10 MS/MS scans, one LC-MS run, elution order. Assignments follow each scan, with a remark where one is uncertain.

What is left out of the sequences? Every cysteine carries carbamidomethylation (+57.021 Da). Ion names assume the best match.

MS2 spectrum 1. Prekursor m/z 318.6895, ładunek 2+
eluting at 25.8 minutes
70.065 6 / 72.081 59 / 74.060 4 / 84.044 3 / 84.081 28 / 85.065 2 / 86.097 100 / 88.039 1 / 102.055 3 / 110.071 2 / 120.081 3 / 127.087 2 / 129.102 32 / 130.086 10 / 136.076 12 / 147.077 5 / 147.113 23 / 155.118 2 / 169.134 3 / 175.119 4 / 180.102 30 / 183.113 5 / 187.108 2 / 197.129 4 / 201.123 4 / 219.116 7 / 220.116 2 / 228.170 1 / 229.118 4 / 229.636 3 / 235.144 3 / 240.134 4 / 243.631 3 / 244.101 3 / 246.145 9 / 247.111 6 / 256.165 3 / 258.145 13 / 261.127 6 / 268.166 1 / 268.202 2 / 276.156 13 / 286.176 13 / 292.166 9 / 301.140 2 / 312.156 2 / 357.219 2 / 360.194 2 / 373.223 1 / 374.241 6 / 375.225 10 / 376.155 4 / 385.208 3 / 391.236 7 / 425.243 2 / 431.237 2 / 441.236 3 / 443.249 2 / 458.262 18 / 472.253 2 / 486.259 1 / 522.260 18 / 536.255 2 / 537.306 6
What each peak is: none
Likeliest peptide: no reliable match

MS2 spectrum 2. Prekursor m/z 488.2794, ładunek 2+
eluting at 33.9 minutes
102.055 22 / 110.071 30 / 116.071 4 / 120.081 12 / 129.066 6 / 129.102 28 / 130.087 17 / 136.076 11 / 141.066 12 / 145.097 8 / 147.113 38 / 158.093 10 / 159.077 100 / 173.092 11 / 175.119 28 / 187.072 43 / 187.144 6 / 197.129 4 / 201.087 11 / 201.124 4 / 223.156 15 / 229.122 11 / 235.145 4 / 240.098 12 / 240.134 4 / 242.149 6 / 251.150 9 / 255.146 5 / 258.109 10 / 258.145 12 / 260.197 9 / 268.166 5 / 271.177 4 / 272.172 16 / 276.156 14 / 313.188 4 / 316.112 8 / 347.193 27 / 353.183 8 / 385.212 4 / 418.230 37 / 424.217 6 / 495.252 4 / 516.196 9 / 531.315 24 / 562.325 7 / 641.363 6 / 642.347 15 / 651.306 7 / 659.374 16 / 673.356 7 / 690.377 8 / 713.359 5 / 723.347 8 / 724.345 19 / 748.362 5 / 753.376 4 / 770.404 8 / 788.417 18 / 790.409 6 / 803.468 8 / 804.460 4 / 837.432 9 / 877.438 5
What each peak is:
147.113: y1 +K
260.197: y2 +I
562.325: y5 +QSS
690.377: y6 +Q
803.468: y7 +L
173.092: b2 +AT
129.102: y1-H2O
130.087: y1-NH3
673.356: y6-NH3
268.166: b3-H2O
145.097: a2
Likeliest peptide: ATLQQSSIK
Chance of being right: 0.80

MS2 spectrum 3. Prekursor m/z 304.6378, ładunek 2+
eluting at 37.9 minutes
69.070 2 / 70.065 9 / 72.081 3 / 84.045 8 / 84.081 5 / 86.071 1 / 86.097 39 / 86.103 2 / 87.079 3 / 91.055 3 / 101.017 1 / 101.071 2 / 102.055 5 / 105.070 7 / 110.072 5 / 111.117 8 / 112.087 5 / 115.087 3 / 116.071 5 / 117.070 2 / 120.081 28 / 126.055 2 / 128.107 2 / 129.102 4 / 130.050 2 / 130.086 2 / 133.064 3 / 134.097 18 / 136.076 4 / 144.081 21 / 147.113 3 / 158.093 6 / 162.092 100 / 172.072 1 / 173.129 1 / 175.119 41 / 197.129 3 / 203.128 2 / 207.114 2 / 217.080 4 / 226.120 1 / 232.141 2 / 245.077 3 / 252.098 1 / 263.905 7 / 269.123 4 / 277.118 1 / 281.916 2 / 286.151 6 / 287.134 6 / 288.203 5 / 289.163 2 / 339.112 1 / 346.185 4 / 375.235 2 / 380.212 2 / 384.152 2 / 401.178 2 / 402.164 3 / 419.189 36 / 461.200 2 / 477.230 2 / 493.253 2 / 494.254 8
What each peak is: none
Likeliest peptide: unassigned

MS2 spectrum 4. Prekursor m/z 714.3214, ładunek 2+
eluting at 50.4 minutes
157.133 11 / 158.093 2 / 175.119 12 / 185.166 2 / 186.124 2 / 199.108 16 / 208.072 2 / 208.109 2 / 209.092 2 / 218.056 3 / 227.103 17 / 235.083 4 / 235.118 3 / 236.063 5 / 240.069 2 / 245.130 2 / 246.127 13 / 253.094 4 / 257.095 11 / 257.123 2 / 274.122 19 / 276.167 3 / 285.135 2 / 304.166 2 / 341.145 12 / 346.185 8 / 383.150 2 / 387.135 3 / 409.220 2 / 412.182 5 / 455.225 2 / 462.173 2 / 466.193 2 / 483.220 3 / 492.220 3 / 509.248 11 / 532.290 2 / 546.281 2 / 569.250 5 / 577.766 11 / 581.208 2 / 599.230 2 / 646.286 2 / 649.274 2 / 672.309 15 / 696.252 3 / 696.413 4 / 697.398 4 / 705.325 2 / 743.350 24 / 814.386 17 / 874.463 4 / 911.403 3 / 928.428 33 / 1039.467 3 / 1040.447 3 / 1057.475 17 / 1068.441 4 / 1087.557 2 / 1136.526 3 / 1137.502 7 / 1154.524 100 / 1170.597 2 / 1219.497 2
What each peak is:
175.119: y1 +R
346.185: y3 +GN
509.248: y4 +Y
672.309: y5 +Y
743.350: y6 +A
814.386: y7 +A
928.428: y8 +N
1057.475: y9 +E
1154.524: y10 +P
577.766: y10 2+
274.122: b2 +LC
158.093: y1-NH3
492.220: y4-NH3
911.403: y8-NH3
1039.467: y9-H2O
1040.447: y9-NH3
1137.502: y10-NH3
569.250: y10-NH3 2+
649.274: y11-NH3 2+
246.127: a2
705.325: parent-H2O 2+
199.108: internal PE-CO
209.092: internal PE-H2O
227.103: internal PE
257.123: internal NAA
341.145: internal PEN
387.135: internal CPE
412.182: internal PENA
483.220: internal PENAA
646.286: internal PENAAY
Likeliest peptide: LCPENAAYYGNR
Chance of being right: 0.99

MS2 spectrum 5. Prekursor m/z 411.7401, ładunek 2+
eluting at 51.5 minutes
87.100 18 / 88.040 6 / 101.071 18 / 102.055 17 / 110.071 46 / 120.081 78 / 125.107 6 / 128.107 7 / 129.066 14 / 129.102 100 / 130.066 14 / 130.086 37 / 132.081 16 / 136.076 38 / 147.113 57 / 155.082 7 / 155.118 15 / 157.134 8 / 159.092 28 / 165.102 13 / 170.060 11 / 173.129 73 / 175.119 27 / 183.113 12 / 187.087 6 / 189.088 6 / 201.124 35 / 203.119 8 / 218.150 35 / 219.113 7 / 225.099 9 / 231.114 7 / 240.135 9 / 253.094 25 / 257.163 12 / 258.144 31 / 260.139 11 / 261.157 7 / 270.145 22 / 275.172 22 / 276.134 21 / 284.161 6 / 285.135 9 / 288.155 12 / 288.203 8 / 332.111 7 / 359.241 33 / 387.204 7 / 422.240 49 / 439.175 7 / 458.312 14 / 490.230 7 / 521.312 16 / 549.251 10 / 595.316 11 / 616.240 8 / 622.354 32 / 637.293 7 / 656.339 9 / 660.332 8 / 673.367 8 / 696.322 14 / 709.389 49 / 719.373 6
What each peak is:
147.113: y1 +K
275.172: y2 +Q
422.240: y3 +F
521.312: y4 +V
261.157: y4 2+
622.354: y5 +T
709.389: y6 +S
201.124: b2 +LS
129.102: y1-H2O
130.086: y1-NH3
257.163: y2-H2O
258.144: y2-NH3
183.113: b2-H2O
284.161: b3-H2O
173.129: a2
270.145: internal STV-H2O
288.155: internal STV
101.071: immonium Q
120.081: immonium F
Likeliest peptide: LSTVFQK
Chance of being right: 0.95

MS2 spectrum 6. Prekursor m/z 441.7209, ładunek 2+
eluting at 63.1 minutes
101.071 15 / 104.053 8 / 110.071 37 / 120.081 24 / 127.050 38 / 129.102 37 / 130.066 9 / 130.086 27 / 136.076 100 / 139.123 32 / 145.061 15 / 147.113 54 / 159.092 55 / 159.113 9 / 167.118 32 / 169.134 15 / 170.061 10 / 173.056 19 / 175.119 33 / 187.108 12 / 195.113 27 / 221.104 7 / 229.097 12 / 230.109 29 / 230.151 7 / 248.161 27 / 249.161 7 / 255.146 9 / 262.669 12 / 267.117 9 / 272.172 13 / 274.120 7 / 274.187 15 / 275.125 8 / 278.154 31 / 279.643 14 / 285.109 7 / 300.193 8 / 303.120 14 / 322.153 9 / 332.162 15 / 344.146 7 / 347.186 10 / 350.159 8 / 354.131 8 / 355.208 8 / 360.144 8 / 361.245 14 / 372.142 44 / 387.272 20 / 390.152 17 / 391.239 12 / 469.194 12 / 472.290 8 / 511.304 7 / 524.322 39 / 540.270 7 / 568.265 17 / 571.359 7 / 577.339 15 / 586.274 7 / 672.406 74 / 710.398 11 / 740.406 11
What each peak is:
147.113: y1 +K
248.161: y2 +T
361.245: y3 +L
173.056: b2 +GD
129.102: y1-H2O
130.086: y1-NH3
230.151: y2-H2O
347.186: y5-NH3 2+
145.061: a2
136.076: immonium Y
159.092: immonium W
Likeliest peptide: GDWYLTK
Chance of being right: 0.55

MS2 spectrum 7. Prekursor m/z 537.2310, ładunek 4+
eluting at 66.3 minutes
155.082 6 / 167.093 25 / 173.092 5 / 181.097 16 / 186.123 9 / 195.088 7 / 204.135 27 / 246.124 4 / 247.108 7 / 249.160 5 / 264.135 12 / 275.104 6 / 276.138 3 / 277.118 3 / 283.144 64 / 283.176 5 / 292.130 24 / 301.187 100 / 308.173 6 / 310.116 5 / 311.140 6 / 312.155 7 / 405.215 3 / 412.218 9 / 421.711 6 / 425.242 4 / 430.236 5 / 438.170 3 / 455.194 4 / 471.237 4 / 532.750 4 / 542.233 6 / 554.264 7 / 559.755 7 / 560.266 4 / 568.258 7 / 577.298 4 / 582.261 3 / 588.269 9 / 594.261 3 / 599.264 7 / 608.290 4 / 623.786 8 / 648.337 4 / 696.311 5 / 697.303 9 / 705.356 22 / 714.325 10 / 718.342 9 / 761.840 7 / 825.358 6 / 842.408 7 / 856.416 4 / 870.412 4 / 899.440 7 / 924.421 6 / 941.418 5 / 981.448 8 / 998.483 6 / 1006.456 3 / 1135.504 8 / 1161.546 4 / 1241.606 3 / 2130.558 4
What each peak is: none
Likeliest peptide: unassigned

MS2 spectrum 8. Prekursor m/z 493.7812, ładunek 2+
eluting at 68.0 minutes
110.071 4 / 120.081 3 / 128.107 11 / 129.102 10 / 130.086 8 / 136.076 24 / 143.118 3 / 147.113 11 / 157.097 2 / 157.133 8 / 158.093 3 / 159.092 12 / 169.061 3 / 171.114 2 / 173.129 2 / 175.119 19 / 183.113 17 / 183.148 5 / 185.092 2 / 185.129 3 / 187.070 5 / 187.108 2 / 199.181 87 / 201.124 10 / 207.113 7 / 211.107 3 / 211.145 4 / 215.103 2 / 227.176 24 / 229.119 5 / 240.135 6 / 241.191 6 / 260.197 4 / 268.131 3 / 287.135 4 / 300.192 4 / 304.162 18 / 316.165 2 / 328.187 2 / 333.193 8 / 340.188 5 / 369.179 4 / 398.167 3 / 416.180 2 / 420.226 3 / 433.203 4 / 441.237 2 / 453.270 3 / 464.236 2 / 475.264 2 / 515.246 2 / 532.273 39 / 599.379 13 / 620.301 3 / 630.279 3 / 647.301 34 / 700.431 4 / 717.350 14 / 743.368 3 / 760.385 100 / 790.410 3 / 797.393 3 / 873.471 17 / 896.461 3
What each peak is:
175.119: y1 +R
304.162: y2 +E
433.203: y3 +E
532.273: y4 +V
647.301: y5 +D
760.385: y6 +L
873.471: y7 +I
227.176: b2 +II
158.093: y1-NH3
287.135: y2-NH3
416.180: y3-NH3
515.246: y4-NH3
630.279: y5-NH3
199.181: a2
187.108: internal DV-CO
201.124: internal LD-CO
215.103: internal DV
229.119: internal LD
328.187: internal LDV
Likeliest peptide: IILDVEER
Chance of being right: 0.99

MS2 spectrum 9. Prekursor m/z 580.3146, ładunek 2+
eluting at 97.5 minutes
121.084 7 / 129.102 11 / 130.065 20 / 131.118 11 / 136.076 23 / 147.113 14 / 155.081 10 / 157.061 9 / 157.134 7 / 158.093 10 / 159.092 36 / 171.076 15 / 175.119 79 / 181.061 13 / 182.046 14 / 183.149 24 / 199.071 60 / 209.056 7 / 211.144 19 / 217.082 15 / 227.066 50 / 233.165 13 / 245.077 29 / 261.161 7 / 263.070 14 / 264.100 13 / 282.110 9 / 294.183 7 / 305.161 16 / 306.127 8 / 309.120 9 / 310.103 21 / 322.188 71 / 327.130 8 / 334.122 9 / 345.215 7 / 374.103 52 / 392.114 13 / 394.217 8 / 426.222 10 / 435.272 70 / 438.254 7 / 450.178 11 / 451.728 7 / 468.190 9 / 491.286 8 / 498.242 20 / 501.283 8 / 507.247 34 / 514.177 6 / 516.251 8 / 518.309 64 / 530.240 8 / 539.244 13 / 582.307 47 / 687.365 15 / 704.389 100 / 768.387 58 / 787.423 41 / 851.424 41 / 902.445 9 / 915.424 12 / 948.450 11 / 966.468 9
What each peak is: none
Likeliest peptide: no peptide assigned

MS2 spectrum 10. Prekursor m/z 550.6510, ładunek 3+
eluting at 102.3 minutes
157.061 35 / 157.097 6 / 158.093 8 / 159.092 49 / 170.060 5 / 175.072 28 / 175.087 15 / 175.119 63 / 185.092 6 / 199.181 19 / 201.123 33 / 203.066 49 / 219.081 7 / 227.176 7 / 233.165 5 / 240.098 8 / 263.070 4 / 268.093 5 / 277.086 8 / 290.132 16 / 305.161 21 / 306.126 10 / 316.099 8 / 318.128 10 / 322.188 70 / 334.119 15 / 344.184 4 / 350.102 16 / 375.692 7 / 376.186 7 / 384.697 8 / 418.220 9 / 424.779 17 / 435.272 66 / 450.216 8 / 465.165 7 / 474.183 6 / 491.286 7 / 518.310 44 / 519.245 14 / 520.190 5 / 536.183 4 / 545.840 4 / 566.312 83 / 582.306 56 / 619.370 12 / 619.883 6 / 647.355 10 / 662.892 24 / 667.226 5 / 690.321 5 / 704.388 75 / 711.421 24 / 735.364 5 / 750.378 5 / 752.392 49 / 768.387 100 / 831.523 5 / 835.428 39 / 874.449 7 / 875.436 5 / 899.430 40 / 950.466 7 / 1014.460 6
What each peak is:
175.119: y1 +R
424.779: y7 2+
545.840: y9 2+ +IE
619.370: y10 2+ +F
662.892: y11 2+ +S
711.421: y12 2+ +P
158.093: y1-NH3
831.523: y7-NH3
201.123: a2
Likeliest peptide: DIPSFIEPRPPLIR
Chance of being right: 0.90
Probable co-eluting peptide: SDM[+15.9949]WMIFR (2+), giving b2 203.066, y2 322.188, b3 350.102, y3 435.272, b4 536.183, y4 566.312, b5 667.226, y5 752.392, y6 899.430, y7 1014.460

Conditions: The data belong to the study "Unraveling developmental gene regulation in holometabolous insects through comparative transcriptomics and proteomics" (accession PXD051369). This one is from Bombyx mori. Conditions of this sample: material: whole animal; time: egg, freshly laid (white); stage: egg. The proteins had been digested by trypsin. Fragment spectra were generated by HCD and measured on Orbitrap Exploris 480.